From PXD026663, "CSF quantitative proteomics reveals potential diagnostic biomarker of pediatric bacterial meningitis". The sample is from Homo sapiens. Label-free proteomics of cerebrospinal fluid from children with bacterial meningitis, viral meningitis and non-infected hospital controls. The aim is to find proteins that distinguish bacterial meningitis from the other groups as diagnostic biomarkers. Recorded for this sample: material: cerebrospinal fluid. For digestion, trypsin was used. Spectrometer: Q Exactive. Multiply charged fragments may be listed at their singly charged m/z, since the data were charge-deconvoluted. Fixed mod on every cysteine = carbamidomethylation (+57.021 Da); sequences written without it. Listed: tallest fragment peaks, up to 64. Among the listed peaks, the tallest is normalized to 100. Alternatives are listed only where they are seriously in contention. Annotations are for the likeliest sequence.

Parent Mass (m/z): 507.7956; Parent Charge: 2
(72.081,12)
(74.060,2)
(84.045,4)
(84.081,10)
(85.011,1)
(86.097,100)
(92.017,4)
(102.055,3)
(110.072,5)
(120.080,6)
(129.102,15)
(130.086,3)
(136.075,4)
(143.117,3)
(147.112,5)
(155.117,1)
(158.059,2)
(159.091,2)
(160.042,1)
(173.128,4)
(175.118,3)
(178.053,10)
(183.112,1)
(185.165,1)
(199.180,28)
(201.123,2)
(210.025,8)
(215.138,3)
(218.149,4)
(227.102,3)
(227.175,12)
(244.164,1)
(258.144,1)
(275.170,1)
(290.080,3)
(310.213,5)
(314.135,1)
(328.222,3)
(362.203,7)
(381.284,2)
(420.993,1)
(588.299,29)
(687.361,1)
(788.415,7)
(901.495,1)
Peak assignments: Imm-V (72.081), Imm-T (74.060), Imm-E-H2O (84.045), Imm-K-NH3 (84.081), Imm-L/I (86.097), Imm-E (102.055), y1-H2O (129.102), y1-NH3 (130.086), y1 (147.112), int(TV-CO) (173.128), int(TV-H2O) (183.112), a2 (199.180), int(TV) (201.123), int(LT) (215.138), int(PE) (227.102), b2 (227.175), y2-NH3 (258.144), y2 (275.170), b3-H2O (310.213), int(PES) (314.135), b3 (328.222), y3 (362.203), y5 (588.299), y6 (687.361), y7 (788.415), y8 (901.495)
Call: ILTVPESQK
Probability correct: 99%
Modified residues: none
Molecular formula: C45H79N11O15
From protein: ATP-binding cassette sub-family A member 2 (ABCA2, Q9BZC7)
Species: Homo sapiens